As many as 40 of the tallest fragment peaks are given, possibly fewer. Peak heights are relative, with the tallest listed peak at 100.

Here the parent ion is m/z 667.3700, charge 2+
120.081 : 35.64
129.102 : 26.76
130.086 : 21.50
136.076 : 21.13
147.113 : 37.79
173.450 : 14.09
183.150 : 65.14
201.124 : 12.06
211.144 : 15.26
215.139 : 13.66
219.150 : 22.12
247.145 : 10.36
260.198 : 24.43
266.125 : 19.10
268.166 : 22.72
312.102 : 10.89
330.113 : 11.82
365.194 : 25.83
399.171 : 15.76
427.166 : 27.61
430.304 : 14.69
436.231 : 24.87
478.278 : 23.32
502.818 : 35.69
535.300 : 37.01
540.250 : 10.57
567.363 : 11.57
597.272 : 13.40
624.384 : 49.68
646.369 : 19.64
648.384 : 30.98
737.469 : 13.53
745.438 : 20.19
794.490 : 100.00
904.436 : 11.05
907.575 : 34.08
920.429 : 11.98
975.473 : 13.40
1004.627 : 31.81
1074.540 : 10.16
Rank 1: [-17.0265]-QSMPLGLGHAVLK [0.99]
PTMs: cyclisation to pyroglutamate on the N-terminus; Chemical formula: C60H100N16O16S; Monoisotopic mass: 1332.7224 Da; Mass error: +2.3 ppm; Bond coverage: 10 of 12; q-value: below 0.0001; Observed mass: 1332.725 Da
Assigned peaks: {"y1 +K": 147.113, "y2 +L": 260.198, "y4 +AV": 430.304, "y5 +H": 567.363, "y6 +G": 624.384, "y7 +L": 737.469, "y8 +G": 794.490, "y9 +L": 907.575, "y10 +P": 1004.627, "y10^2": 502.818, "b3 +[-17.0265]-QSM": 330.113, "b4 +P": 427.166, "b5 +L": 540.250, "b6 +G": 597.272, "b9 +LGH": 904.436, "b10 +A": 975.473, "b11 +V": 1074.540, "y1-18": 129.102, "y1-17": 130.086, "b3-18": 312.102, "a4": 399.171, "internal-PL-28": 183.150, "internal-PL": 211.144, "internal-GHA": 266.125, "internal-PLG": 268.166, "internal-GLGH": 365.194}

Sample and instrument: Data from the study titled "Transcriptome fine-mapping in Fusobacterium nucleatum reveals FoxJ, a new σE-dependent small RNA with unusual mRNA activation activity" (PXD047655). Source organism: Fusobacterium nucleatum subsp. nucleatum ATCC 23726. Conditions of this sample: strain: ATCC 23726; material: cells; genome: NZ_CP028109.1. Peptides were generated by digestion with trypsin. MS instrument: Orbitrap Fusion | fragmentation: HCD.